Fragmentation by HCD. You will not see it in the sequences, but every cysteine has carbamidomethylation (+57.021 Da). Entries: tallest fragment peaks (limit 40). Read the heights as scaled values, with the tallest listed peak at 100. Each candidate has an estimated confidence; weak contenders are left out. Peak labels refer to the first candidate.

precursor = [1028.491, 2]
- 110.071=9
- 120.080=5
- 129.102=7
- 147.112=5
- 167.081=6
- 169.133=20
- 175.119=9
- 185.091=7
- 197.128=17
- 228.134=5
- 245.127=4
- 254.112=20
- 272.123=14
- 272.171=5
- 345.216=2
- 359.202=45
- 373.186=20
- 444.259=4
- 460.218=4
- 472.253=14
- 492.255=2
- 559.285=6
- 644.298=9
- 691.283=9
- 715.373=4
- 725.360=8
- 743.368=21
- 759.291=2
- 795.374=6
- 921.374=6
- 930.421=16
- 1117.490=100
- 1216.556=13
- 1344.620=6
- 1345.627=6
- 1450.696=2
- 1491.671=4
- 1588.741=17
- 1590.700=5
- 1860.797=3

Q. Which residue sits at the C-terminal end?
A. R, arginine.

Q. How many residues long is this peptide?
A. The peptide is 19 residues long.

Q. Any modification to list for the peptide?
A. No.

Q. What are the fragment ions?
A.
- y1 +R, 175.12
- y3 +PS, 359.20
- y6 +GCD, 691.28
- y8 +TE, 921.37
- y10 +PV, 1117.49
- y11 +V, 1216.56
- y12 +Q, 1344.62
- y13 +F, 1491.67
- y14 +P, 1588.74
- y17++ +PSS, 930.42
- b2 +PV, 197.13
- y2-NH3, 245.13
- a2, 169.13
- int. PS-H2O, 167.08
- int. PS, 185.09
- int. QV, 228.13
- int. PSS-H2O, 254.11
- int. PSS, 272.12
- int. PFQ, 373.19
- int. SPFQ, 460.22
- int. PFQV, 472.25
- int. PSSPFQ, 644.30
- imm. F, 120.08
- y12 13C, 1345.63

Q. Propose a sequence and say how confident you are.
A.
#1 PVPSSPFQVPVTEGCDPSR (very strong, 99%)

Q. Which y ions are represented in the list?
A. y1, y3, y6, y8, y10, y11, y12, y13, y14 and y17.